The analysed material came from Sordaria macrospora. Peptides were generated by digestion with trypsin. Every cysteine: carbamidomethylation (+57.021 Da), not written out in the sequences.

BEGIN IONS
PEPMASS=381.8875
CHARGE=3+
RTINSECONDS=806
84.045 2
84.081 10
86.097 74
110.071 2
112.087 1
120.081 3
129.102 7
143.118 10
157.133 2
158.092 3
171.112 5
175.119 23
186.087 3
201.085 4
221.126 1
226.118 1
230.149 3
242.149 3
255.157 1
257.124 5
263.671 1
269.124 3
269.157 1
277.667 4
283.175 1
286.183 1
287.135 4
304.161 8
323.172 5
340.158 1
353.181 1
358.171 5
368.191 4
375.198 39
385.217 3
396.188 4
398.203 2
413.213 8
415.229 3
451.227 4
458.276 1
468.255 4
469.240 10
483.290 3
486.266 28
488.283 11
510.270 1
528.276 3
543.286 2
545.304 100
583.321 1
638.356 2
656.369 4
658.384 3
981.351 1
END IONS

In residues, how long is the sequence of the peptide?
Length: 11 residues.

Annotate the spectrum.
545.304 = y5 | 86.097 = imm L/I | 375.198 = y3 | 486.266 = b5 | 175.119 = y1 | 488.283 = y4 | 84.081 = imm K-NH3 | 469.240 = b5-NH3 | 143.118 = int LG-CO | 304.161 = y2 | 358.171 = y3-NH3 | 257.124 = int ANA | 171.112 = int LG | 201.085 = int AE | 656.369 = b7 | 287.135 = y2-NH3 | 468.255 = b5-H2O | 158.092 = y1-NH3 | 528.276 = y5-NH3 | 658.384 = y6 | 415.229 = b4 | 230.149 = b2 | 242.149 = int ALG | 186.087 = int AN | 385.217 = int KANA | 398.203 = b4-NH3 | 84.045 = imm E-H2O | 638.356 = b7-H2O | 283.175 = b3-H2O | 112.087 = imm R-NH3

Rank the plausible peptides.
TKANALGLAER
Assignment confidence: very strong, 98%

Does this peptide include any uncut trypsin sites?
Yes, 1; the enzyme did not cut after K2.

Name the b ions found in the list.
b2, b4, b5 and b7.

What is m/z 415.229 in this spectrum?
m/z 415.229 is assigned as b4, that is, the first 4 residues (TKAN), charge 1+.